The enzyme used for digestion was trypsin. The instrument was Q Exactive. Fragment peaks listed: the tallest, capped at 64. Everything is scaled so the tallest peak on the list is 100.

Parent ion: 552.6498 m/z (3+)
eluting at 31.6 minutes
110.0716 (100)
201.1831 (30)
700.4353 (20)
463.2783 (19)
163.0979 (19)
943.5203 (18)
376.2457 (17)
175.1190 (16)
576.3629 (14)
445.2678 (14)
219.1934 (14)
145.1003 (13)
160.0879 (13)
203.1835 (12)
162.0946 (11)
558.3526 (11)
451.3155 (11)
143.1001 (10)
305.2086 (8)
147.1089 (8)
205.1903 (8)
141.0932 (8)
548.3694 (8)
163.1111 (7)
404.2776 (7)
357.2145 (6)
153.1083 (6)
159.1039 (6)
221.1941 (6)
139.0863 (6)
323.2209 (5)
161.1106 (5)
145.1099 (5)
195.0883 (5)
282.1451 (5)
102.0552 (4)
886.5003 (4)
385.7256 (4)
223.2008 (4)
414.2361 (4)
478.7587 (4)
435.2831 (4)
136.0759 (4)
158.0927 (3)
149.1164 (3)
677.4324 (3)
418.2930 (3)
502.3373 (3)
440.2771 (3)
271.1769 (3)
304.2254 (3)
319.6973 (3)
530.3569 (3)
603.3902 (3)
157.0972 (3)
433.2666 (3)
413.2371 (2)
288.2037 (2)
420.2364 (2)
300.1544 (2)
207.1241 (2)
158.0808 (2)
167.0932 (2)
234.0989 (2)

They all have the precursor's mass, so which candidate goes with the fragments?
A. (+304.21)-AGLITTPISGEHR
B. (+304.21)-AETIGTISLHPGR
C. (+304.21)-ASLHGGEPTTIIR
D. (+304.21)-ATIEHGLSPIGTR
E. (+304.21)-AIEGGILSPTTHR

Answer: C
How many b and y ions does each candidate match? 3 for A, 2 for B, 14 for C, 2 for D and 2 for E.

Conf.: firm
Labelled peaks: 175.12 -> y1; 288.20 -> y2; 502.34 -> y4; 603.39 -> y5; 700.44 -> y6; 886.50 -> y8; 943.52 -> y9; 376.25 -> b1; 463.28 -> b2; 576.36 -> b3; 357.21 -> b4(2+); 385.73 -> b5(2+); 414.24 -> b6(2+); 478.76 -> b7(2+); 158.09 -> y1-17; 271.18 -> y2-17; 445.27 -> b2-18; 558.35 -> b3-18; 435.28 -> a2; 548.37 -> a3; 167.09 -> int. HG-28; 195.09 -> int. HG; 282.15 -> int. PTT-18; 300.15 -> int. PTT; 413.24 -> int. PTTI; 102.06 -> imm(E); 110.07 -> imm(H)